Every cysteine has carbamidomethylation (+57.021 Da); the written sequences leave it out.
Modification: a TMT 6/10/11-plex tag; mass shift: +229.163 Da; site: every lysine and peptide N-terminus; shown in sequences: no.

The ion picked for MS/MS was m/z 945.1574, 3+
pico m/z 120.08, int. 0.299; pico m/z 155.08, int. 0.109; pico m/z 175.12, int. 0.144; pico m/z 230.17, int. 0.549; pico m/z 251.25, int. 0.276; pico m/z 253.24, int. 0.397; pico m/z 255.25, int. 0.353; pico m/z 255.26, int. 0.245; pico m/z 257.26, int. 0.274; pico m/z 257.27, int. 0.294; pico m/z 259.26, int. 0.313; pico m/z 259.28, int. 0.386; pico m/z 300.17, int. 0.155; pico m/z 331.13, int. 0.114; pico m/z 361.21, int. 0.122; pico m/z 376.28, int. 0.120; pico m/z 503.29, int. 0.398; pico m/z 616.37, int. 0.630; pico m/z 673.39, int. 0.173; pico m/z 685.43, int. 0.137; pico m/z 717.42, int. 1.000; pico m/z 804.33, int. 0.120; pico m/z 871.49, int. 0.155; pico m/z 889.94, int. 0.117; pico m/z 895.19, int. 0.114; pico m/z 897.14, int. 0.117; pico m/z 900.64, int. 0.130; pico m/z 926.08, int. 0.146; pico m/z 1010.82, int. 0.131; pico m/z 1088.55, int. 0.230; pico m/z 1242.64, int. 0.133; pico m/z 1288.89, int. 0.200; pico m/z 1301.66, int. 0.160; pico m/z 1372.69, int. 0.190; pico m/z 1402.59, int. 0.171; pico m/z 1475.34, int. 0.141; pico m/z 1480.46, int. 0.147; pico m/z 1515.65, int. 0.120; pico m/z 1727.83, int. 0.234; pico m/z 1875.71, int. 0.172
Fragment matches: 717.42 -> b5; 616.37 -> b4; 230.17 -> tag ion; 503.29 -> b3; 120.08 -> immonium F; 1088.55 -> y10; 1372.69 -> y13; 1301.66 -> y12; 871.49 -> b7; 300.17 -> y3-NH3; 175.12 -> y1; 685.43 -> y7; 361.21 -> b1; 331.13 -> internal-SGAD
Top hit: MAALTPGFSGADIANVCNEAALIAAR 90%
PTMs: only the fixed ones
Chemical formula: C119[13C]4H202N33[15N]O38S2
Calculated mass: 2832.4465 Da
Mass error: +1.4 ppm
Explained intensity: 45%
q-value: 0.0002
Protein: AFG3 family protein (MGAL_10B040840, A0A8B6DJM9)
Protein's organism: Mytilus galloprovincialis

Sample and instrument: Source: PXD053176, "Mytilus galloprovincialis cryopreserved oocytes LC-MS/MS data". Sample from Mytilus galloprovincialis. The study tests how two cryoprotectants, dimethyl sulfoxide and ethylene glycol, affect Mediterranean mussel oocytes, either alone with flash freezing or followed by monitored slow freezing, against seawater controls. Oocytes from four females were split into five treatments. The 20 samples were TMT-labelled and pooled, so each run holds a mix of conditions. The sample: material: oocytes; multiplexed conditions: seawater control, DMSO 1.5 M, ethylene glycol 1.5 M, each cryoprotectant with flash freezing or monitored slow freezing; fraction: 6. The peptides come from proteins digested with trypsin. Mass spectrometer used: LTQ Orbitrap Elite.